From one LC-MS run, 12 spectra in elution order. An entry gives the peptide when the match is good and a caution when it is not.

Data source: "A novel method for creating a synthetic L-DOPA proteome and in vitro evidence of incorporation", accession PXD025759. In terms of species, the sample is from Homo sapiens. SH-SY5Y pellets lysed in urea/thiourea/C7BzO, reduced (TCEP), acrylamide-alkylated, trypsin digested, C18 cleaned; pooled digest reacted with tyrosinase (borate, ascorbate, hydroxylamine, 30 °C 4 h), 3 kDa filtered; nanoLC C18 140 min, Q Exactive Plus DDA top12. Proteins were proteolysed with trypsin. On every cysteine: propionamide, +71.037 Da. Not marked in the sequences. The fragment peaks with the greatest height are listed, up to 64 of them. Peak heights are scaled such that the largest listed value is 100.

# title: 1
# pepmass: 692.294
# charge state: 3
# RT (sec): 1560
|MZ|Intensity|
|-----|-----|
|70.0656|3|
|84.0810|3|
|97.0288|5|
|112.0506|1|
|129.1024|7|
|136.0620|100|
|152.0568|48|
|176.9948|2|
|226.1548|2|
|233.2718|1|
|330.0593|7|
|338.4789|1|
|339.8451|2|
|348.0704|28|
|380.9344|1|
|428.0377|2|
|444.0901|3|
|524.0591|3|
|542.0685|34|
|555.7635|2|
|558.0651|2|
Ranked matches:
  [Acetyl]-MEDPNPEENM[Oxidation]KQQDSPK - 35%
  [Acetyl]-M[Oxidation]EDPNPEENMKQQDSPK - 20%
Too few site-determining ions to place the modification firmly.
Annotated peaks, taking the likeliest candidate: y1-H2O (129.1024); y2-H2O (226.1548); imm. P (70.0656); imm. K-NH3 (84.0810)

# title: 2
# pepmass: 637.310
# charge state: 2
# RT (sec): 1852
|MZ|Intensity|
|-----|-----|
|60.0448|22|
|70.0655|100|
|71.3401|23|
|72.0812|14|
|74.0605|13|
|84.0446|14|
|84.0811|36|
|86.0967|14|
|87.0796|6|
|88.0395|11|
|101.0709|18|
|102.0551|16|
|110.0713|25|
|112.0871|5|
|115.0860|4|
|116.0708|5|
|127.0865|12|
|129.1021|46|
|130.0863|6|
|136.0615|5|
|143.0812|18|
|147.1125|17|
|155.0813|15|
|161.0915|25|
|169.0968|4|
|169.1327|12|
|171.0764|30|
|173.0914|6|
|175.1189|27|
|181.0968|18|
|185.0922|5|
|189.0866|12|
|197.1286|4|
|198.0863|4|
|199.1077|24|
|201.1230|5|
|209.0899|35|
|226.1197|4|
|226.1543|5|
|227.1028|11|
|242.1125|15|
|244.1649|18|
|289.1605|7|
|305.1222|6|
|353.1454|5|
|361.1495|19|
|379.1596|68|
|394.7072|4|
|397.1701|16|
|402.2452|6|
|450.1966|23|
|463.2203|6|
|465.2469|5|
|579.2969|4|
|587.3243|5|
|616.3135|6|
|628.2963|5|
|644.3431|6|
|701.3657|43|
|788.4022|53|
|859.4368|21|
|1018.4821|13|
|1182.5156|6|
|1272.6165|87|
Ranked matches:
  EPSTASGGGQLNR - 99%
Backbone bonds with an ion: 9 of 12 | Organism: Homo sapiens
Annotated peaks: y1 +R (175.1189); y2 +N (289.1605); y3 +L (402.2452); y5 +GQ (587.3243); y6 +G (644.3431); y7 +G (701.3657); y8 +S (788.4022); y8²⁺ (394.7072); y9 +A (859.4368); b2 +EP (227.1028); b2-H2O (209.0899); b4-H2O (397.1701); a1 (102.0551); a2 (199.1077); prec-H2O²⁺ (628.2963); imm. S (60.0448); imm. P (70.0655); imm. T (74.0605); imm. E-H2O (84.0446); imm. L/I (86.0967); imm. Q (101.0709); imm. R-NH3 (112.0871)

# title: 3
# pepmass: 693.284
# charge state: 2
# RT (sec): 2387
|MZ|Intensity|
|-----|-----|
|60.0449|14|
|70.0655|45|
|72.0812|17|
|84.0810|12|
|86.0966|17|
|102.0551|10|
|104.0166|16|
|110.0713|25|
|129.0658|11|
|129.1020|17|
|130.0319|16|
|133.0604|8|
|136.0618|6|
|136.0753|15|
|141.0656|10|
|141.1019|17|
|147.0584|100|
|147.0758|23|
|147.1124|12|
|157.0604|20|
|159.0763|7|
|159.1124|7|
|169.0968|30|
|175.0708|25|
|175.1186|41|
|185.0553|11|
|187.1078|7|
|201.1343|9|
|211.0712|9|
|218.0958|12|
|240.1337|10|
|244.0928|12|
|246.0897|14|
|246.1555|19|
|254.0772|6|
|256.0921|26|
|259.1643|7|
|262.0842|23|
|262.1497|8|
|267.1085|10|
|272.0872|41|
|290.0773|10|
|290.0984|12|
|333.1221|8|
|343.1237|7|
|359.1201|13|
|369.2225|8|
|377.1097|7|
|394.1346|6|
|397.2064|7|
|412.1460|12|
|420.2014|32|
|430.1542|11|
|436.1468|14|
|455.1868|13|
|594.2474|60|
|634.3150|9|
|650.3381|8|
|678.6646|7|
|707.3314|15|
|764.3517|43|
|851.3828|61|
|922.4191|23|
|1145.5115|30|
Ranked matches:
  SSDCASGLCCAR - 99%
Backbone bonds with an ion: 10 of 11 | Organism: Homo sapiens
Annotated peaks: y1 +R (175.1186); y2 +A (246.1555); y3 +C (420.2014); y4 +C (594.2474); y5 +L (707.3314); y6 +G (764.3517); y7 +S (851.3828); y8 +A (922.4191); b2 +SS (175.0708); b3 +D (290.0984); b2-H2O (157.0604); b3-H2O (272.0872); a1 (60.0449); a2 (147.0758); int. CAS (333.1221); int. SDC (377.1097); imm. L/I (86.0966)

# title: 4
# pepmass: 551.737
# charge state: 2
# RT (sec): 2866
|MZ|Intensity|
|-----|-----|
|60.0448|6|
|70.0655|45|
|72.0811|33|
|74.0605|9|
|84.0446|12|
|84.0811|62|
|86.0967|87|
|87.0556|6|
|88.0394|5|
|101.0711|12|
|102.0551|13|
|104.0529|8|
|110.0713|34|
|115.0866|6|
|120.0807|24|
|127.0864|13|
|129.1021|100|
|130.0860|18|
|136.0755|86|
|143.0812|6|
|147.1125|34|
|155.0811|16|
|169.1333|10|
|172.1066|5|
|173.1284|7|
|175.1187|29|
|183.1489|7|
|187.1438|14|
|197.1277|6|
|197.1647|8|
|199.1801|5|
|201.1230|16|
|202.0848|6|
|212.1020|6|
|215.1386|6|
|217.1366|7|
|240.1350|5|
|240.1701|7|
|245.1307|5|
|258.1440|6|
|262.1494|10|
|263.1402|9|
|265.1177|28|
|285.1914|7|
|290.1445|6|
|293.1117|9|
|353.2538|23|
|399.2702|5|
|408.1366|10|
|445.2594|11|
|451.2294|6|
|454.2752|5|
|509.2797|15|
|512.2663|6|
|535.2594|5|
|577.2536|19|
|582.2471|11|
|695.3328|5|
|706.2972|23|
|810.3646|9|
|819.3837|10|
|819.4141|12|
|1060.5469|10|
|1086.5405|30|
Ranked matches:
  YEDIYEDR - 99%
Backbone bonds with an ion: 5 of 7 | Organism: Homo sapiens
Annotated peaks: y1 +R (175.1187); y2 +D (290.1445); y4 +YE (582.2471); y5 +I (695.3328); y6 +D (810.3646); b2 +YE (293.1117); b3 +D (408.1366); a2 (265.1177); imm. E-H2O (84.0446); imm. L/I (86.0967); imm. D (88.0394); imm. E (102.0551); imm. Y (136.0755)

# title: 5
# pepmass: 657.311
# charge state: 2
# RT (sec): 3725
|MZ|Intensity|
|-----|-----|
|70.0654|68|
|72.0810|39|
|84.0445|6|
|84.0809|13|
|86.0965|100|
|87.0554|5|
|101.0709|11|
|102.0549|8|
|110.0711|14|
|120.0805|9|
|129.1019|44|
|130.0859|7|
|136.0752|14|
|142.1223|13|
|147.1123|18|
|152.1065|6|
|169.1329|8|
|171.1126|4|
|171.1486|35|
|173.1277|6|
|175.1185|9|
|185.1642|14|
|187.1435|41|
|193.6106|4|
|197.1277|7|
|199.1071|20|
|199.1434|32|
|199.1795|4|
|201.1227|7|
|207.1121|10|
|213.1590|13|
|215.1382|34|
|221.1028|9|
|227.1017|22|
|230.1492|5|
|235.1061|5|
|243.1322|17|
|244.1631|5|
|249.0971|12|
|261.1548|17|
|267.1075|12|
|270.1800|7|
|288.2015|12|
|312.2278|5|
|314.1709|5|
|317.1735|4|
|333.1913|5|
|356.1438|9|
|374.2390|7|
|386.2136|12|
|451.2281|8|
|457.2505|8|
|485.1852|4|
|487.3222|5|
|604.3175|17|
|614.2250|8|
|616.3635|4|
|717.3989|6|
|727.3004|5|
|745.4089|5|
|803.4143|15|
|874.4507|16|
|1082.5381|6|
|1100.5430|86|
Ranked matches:
  AYEYVECPIR - 40%
Annotated peaks: y1 +R (175.1185); y2 +I (288.2015); b2 +AY (235.1061); a2 (207.1121); imm. P (70.0654); imm. V (72.0810); imm. E-H2O (84.0445); imm. L/I (86.0965); imm. E (102.0549); imm. Y (136.0752)
Another precursor seems to contribute: LTPEEEEILNK [z=2] - y1 (147.1123); b2 (215.1382); y2 (261.1548); y3 (374.2390); y4 (487.3222); y5 (616.3635); y6 (745.4089); y7 (874.4507); y9 (1100.5430)

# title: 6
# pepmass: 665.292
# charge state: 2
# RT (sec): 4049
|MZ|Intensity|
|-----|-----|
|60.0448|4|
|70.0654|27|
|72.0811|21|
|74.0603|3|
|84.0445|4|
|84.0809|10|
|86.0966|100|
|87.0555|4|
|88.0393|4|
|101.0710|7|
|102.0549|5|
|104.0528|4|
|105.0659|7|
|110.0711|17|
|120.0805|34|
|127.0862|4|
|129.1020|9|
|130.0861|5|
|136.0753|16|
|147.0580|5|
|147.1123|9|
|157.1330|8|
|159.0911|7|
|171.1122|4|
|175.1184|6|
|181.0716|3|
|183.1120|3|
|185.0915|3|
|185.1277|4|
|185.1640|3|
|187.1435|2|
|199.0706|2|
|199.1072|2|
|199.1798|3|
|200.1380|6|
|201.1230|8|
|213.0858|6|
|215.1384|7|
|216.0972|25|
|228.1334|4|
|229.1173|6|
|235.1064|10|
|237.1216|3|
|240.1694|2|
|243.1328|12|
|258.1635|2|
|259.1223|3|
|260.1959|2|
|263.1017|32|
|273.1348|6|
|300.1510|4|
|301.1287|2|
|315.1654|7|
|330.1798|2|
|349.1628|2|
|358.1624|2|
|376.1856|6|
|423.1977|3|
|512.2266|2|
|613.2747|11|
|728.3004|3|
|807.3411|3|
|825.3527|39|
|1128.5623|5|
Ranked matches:
  FDLEPDTYCR - 99%
Backbone bonds with an ion: 8 of 9 | Organism: Homo sapiens
Annotated peaks: y1 +R (175.1184); y2 +C (349.1628); y3 +Y (512.2266); y4 +T (613.2747); y5 +D (728.3004); y6 +P (825.3527); b2 +FD (263.1017); b3 +L (376.1856); y6-H2O (807.3411); a2 (235.1064); int. PD-CO (185.0915); int. DL-CO (201.1230); int. PD (213.0858); int. LE-CO (215.1384); int. DL (229.1173); int. LE (243.1328); int. DLE (358.1624); imm. P (70.0654); imm. T (74.0603); imm. E-H2O (84.0445); imm. L/I (86.0966); imm. D (88.0393); imm. E (102.0549); imm. F (120.0805); imm. Y (136.0753)

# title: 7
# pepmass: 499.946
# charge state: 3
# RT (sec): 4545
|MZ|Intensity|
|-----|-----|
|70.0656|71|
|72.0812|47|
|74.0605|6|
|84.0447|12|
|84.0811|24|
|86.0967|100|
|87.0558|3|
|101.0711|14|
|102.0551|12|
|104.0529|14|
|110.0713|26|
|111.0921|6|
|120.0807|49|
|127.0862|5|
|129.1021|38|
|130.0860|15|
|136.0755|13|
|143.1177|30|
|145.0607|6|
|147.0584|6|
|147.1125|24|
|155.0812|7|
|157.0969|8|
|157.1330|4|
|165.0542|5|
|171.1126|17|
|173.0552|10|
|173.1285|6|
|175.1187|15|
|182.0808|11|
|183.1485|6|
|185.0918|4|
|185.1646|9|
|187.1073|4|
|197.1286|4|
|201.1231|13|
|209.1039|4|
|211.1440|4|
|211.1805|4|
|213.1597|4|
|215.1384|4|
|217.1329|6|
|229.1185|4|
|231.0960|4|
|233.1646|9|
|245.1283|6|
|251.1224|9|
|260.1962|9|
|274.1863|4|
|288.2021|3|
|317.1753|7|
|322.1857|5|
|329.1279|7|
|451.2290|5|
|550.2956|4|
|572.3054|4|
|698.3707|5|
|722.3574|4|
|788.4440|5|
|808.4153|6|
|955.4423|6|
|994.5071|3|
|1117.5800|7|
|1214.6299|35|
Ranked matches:
  GLLPGCVYHVQLK - 90%
Backbone bonds with an ion: 5 of 12
Annotated peaks: y1 +K (147.1125); y1²⁺ (74.0605); y2 +L (260.1962); y9 (1117.5800); y10 +P (1214.6299); b2 +GL (171.1126); y1-H2O (129.1021); y1-NH3 (130.0860); a2 (143.1177); int. PG-CO (127.0862); int. PG (155.0812); int. LP-CO (183.1485); int. LP (211.1440); int. PGC (329.1279); imm. P (70.0656); imm. V (72.0812); imm. Q-NH3 (84.0447); imm. K-NH3 (84.0811); imm. L/I (86.0967); imm. Q (101.0711); imm. H (110.0713); imm. Y (136.0755)

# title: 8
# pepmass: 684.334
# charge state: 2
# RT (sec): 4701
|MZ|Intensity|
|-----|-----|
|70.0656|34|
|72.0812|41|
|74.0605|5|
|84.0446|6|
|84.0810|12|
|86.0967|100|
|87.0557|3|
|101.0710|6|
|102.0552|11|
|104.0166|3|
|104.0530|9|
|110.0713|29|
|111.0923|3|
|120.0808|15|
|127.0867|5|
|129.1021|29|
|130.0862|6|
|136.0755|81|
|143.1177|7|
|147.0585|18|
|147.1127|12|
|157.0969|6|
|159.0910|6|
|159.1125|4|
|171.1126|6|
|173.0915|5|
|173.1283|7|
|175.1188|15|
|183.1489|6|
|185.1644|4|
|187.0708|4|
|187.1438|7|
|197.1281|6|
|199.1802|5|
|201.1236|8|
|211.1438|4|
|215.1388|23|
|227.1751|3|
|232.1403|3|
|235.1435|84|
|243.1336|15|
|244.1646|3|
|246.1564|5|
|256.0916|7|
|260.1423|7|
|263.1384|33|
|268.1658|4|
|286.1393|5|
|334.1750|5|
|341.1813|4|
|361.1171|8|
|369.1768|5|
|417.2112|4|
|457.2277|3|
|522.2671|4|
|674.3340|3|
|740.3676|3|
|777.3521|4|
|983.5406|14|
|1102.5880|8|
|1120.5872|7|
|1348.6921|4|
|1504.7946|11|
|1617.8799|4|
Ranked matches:
  GECIVSDFTIGR - 90%
Backbone bonds with an ion: 4 of 11 | Organism: Homo sapiens
Annotated peaks: y1 +R (175.1188); y2 +G (232.1403); b2 +GE (187.0708); b3 +C (361.1171); imm. V (72.0812); imm. T (74.0605); imm. E-H2O (84.0446); imm. L/I (86.0967); imm. E (102.0552); imm. F (120.0808)
Another precursor seems to contribute: YVATLGVEVHPLVFHTNR [z=3] - b2 (263.1384); b3 (334.1750); y5 (674.3340); y8 (983.5406); y13 (1504.7946); y14 (1617.8799)

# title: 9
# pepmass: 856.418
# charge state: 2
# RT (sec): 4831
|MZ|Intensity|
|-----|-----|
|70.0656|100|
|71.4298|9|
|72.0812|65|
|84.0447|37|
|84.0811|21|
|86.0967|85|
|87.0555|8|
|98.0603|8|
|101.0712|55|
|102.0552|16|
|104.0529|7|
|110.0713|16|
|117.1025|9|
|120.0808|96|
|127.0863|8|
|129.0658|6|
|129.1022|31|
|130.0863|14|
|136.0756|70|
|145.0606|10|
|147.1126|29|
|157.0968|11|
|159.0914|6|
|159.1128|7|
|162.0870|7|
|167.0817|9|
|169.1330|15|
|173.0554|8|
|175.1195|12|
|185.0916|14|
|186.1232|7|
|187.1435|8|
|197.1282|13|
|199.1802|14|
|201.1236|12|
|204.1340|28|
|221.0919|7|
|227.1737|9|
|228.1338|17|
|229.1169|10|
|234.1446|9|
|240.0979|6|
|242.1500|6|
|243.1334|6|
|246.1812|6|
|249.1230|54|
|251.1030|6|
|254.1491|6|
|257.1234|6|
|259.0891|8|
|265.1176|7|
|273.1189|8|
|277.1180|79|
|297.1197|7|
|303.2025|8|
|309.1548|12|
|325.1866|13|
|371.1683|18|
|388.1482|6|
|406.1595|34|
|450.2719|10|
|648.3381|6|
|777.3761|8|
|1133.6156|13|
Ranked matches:
  FEEYGPVIECDIVK - 90%
Backbone bonds with an ion: 6 of 13
Annotated peaks: y1 +K (147.1126); y2 +V (246.1812); y5 +CDI (648.3381); y6 +E (777.3761); b2 +FE (277.1180); b3 +E (406.1595); y1-H2O (129.1022); y1-NH3 (130.0863); b3-H2O (388.1482); a2 (249.1230); int. PV-CO (169.1330); int. PV (197.1282); int. DI-CO (201.1236); int. YG (221.0919); int. DI (229.1169); int. IE (243.1334); int. GPV (254.1491); imm. P (70.0656); imm. V (72.0812); imm. E-H2O (84.0447); imm. K-NH3 (84.0811); imm. L/I (86.0967); imm. E (102.0552); imm. F (120.0808); imm. Y (136.0756)

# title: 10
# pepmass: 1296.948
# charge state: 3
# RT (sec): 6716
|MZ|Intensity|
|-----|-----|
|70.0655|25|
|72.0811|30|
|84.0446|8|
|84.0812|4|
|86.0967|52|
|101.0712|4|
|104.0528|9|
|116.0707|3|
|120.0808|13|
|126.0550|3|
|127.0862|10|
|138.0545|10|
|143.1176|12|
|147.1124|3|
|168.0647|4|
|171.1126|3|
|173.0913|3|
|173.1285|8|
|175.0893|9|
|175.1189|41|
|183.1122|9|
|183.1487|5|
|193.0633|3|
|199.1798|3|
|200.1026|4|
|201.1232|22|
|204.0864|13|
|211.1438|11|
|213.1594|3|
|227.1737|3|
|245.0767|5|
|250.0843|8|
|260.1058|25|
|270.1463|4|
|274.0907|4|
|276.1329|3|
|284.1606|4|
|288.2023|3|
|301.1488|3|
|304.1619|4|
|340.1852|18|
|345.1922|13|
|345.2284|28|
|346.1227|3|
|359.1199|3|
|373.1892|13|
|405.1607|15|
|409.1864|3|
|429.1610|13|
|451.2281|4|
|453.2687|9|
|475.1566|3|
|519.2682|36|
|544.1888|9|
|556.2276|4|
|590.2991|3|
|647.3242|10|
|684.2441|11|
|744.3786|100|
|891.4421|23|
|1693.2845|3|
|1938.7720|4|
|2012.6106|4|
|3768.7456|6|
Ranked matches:
  VTEDENDEPIEIPSEDDGTVLLSTVTAQFPGACGLR - 90%
Backbone bonds with an ion: 9 of 35 | Organism: Homo sapiens
Annotated peaks: y1 +R (175.1189); y2 +L (288.2023); y3 +G (345.2284); y4 +C (519.2682); y5 +A (590.2991); y6 +G (647.3242); y7 +P (744.3786); y8 +F (891.4421); b2 +VT (201.1232); b2-H2O (183.1122); b5-H2O (556.2276); a2 (173.1285); int. GL-CO (143.1176); int. GL (171.1126); int. TA (173.0913); int. PI-CO (183.1487); int. LL-CO (199.1798); int. AQ (200.1026); int. PI (211.1438); int. VL (213.1594); int. LL (227.1737); int. ED (245.0767); int. QF (276.1329); int. TAQ (301.1488); int. EPI (340.1852); int. TED (346.1227); int. DEN (359.1199); int. PSED (429.1610); int. PIEI (453.2687); int. PSEDD (544.1888); imm. P (70.0655); imm. V (72.0811); imm. E-H2O (84.0446); imm. L/I (86.0967); imm. Q (101.0712); imm. F (120.0808)

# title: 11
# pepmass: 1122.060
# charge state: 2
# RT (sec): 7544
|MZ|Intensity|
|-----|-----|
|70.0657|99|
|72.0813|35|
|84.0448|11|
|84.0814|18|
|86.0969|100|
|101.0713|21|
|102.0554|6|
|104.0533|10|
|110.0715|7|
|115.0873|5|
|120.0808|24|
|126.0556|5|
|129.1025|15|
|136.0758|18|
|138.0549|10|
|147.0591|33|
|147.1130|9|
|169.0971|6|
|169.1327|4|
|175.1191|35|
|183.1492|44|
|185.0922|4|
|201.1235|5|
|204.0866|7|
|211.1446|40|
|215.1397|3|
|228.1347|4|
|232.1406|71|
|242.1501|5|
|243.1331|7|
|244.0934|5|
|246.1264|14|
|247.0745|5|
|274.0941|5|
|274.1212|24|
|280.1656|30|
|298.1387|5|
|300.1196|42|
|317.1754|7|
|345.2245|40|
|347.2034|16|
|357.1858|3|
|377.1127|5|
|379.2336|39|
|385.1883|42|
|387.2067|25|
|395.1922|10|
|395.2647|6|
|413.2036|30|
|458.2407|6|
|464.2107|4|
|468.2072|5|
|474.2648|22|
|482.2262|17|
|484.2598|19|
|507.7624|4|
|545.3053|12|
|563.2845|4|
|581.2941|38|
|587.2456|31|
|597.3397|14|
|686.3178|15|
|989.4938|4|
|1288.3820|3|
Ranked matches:
  SDPLCVLLQDVGGGSWAELGR - 99%
Backbone bonds with an ion: 9 of 20 | Organism: Homo sapiens
Annotated peaks: y1 +R (175.1191); y2 +G (232.1406); y3 +L (345.2245); y4 +E (474.2648); y5 +A (545.3053); b3 +SDP (300.1196); b4 +L (413.2036); b5 +C (587.2456); b6 +V (686.3178); b4-H2O (395.1922); int. PL-CO (183.1492); int. PL (211.1446); int. EL-CO (215.1397); int. LQ (242.1501); int. EL (243.1331); int. QD (244.0934); int. CV-CO (246.1264); int. CV (274.1212); int. PLC (385.1883); int. LCV (387.2067); int. PLCV (484.2598); int. PLCVL (597.3397); imm. P (70.0657); imm. V (72.0813); imm. E-H2O (84.0448); imm. L/I (86.0969); imm. Q (101.0713); imm. E (102.0554)

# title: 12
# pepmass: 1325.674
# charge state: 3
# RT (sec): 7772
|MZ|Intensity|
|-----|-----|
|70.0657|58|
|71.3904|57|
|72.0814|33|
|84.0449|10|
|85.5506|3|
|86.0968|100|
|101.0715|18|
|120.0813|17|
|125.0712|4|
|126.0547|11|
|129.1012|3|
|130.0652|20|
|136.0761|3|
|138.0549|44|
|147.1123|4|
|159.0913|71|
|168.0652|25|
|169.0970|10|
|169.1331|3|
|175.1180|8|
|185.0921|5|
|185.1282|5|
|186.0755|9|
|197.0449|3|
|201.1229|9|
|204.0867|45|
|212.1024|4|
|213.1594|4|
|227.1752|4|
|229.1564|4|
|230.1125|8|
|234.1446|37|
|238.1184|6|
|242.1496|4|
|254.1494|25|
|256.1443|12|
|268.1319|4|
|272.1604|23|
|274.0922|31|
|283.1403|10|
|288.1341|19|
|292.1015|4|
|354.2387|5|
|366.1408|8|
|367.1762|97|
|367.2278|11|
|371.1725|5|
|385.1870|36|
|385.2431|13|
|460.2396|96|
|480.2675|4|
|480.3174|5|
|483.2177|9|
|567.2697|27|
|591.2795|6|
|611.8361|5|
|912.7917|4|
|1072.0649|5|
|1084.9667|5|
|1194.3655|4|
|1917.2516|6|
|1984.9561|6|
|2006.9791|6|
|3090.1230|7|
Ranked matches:
  LASLIDGSSPVSILVWTTQPWTIPANEAVCYMPESK - 60%
Annotated peaks: y1 +K (147.1123); y2 +S (234.1446); y4 +PE (460.2396); y5 +M (591.2795); b2 +LA (185.1282); b3 +S (272.1604); b4 +L (385.2431); y1-H2O (129.1012); b3-H2O (254.1494); b5-H2O (480.3174); int. PA (169.0970); int. SP (185.0921); int. SL (201.1229); int. TQ-H2O (212.1024); int. LV (213.1594); int. LI (227.1752); int. TQ (230.1125); int. PAN (283.1403); int. WT (288.1341); int. PWT-H2O (367.1762); int. PWT (385.1870); int. PANEA (483.2177); imm. P (70.0657); imm. V (72.0814); imm. E-H2O (84.0449); imm. L/I (86.0968); imm. Q (101.0715); imm. Y (136.0761); imm. W (159.0913)